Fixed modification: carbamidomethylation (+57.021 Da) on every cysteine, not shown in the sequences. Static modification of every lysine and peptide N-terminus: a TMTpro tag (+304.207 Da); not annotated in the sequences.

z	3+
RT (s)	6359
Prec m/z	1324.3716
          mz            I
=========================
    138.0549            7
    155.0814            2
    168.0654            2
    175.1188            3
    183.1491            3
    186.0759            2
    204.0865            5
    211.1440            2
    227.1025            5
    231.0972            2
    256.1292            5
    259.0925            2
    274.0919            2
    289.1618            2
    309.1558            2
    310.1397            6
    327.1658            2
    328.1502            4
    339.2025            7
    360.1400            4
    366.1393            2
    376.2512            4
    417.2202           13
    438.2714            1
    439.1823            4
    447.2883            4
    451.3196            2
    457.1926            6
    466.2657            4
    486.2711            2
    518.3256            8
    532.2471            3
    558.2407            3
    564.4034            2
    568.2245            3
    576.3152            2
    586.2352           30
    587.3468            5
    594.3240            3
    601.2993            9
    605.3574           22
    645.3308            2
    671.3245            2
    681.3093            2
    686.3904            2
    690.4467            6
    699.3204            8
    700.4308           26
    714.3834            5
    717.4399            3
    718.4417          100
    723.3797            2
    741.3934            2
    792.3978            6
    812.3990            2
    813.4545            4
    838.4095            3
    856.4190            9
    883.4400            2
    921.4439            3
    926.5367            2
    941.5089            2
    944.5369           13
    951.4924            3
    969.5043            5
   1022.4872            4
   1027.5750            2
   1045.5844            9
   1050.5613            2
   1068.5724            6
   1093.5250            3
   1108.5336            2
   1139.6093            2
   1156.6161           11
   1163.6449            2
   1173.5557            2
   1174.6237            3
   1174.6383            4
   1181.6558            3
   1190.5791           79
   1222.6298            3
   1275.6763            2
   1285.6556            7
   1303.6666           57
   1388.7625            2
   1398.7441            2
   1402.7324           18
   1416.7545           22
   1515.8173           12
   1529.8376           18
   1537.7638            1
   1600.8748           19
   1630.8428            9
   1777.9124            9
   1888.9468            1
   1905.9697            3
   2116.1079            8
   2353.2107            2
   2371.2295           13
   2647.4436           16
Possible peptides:
- AAASIPETEELIAPGTPIQFDIVLPATEFLDQNR 99%
Chemical formula: C173[13C]7H285N41[15N]2O57
Matched intensity: 84%
Backbone bonds with an ion: 28 of 33
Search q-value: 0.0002
Species: Rattus norvegicus
Neutral mass: 3970.093 Da
Explained peaks:
175.12,y1
289.16,y2
417.22,y3
532.25,y4
645.33,y5
792.40,y6
921.44,y7
1022.49,y8
1093.53,y9
1190.58,y10
1402.73,y12
1515.82,y13
1630.84,y14
1777.91,y15
1905.97,y16
2116.11,y18
2371.23,y21
376.25,b1
447.29,b2
518.33,b3
605.36,b4
718.44,b5
944.54,b7
1045.58,b8
1174.62,b9
1303.67,b10
1416.75,b11
1529.84,b12
1600.87,b13
1173.56,y10-NH3
1888.95,y16-NH3
2353.21,y21-H2O
587.35,b4-H2O
700.43,b5-H2O
1027.58,b8-H2O
1156.62,b9-H2O
1285.66,b10-H2O
1398.74,b11-H2O
690.45,a5
1275.68,a10
1388.76,a11
155.08,internal-PG
183.15,internal-IP-CO
211.14,internal-IP
227.10,internal-PE
231.10,internal-ET
256.13,internal-PGT
259.09,internal-EE
310.14,internal-PET-H2O
327.17,internal-APGT
328.15,internal-PET
339.20,internal-PIQ
360.14,internal-ETE
457.19,internal-PETE
466.27,internal-PGTPI
486.27,internal-PIQF
586.24,internal-PETEE
594.32,internal-PGTPIQ
601.30,internal-PIQFD
699.32,internal-PETEEL
714.38,internal-PIQFDI

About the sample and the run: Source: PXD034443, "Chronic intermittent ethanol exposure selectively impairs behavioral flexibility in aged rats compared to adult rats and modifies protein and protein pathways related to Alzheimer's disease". The biological material was derived from Rattus norvegicus. Experimental condition: material: hippocampus; time: young adult (8 weeks old at start); tmt mix: ethanol gavage and water gavage rats; fraction: 23. The enzyme used for digestion was trypsin. Instrument: Q Exactive HF.